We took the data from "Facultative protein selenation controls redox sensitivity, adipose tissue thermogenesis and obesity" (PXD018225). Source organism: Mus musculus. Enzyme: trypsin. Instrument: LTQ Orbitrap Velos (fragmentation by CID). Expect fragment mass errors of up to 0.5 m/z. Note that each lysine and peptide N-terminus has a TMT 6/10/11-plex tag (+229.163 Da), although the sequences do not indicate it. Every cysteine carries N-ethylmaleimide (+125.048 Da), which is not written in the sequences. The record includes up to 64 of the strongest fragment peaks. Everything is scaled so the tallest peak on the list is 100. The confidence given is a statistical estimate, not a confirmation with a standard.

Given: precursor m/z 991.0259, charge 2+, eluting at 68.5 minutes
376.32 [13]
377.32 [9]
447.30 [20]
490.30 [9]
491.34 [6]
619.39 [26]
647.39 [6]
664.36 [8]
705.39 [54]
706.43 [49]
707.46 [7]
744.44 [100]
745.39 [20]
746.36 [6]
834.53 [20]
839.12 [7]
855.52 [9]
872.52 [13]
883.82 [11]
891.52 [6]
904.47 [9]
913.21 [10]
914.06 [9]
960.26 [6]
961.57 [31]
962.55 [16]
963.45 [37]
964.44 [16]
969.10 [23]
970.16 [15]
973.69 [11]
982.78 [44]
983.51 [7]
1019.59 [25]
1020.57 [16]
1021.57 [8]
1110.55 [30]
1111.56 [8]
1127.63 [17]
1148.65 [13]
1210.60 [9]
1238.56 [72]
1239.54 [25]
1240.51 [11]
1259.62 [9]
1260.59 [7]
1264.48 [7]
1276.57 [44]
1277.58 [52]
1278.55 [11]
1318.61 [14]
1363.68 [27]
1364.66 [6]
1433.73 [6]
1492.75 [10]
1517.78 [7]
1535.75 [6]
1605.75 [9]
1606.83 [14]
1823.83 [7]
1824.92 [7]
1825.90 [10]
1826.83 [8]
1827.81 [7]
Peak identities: 647.39 is b3-NH3; 664.36 is b3; 705.39 is y6; 872.52 is b5-H2O; 891.52 is y8; 1019.59 is b6; 1020.57 is b6 iso1; 1259.62 is b9-NH3; 1260.59 is b9-NH3 iso1; 1276.57 is b9
Candidates, best first:
* YRDLIEAADTIGQMR, probability 90%
Mods: only the fixed ones
Elemental formula: C82[13C]4H142N23[15N]O27S
Bond coverage: 4 of 14
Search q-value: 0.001
Observed mass: 1980.037 Da